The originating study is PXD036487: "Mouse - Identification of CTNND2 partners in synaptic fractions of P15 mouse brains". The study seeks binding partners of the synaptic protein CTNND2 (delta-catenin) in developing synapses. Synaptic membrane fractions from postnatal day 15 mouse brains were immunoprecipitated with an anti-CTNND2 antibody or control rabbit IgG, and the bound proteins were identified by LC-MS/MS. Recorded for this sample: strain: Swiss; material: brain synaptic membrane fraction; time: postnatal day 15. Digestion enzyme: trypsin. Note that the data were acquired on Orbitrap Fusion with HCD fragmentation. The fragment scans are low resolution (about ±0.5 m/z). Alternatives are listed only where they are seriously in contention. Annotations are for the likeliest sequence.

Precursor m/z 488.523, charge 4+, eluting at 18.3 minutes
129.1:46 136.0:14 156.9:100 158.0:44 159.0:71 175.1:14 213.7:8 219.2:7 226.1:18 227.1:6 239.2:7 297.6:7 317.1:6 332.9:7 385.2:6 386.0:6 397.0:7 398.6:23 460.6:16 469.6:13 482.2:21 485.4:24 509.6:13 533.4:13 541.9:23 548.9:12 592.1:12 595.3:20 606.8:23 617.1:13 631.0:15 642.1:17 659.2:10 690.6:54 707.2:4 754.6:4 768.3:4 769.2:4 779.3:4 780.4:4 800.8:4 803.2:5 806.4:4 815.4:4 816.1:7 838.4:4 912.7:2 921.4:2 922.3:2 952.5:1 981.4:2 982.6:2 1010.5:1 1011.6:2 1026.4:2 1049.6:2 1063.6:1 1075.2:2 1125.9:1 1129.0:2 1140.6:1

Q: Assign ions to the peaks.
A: 175.1 y1, 385.2 y3, 398.6 y7++, 460.6 y13+++, 541.9 y10++, 592.1 y11++, 642.1 y12++, 690.6 y13++, 754.6 y14++, 768.3 b8, 803.2 y15++

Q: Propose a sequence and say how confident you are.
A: SGTTPKPVTNATPGRTPLR 0.99

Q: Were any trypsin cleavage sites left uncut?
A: It contains 1, located after R15.

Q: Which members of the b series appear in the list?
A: b8.

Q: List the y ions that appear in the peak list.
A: y1, y3, y7, y10, y11, y12, y13, y14 and y15.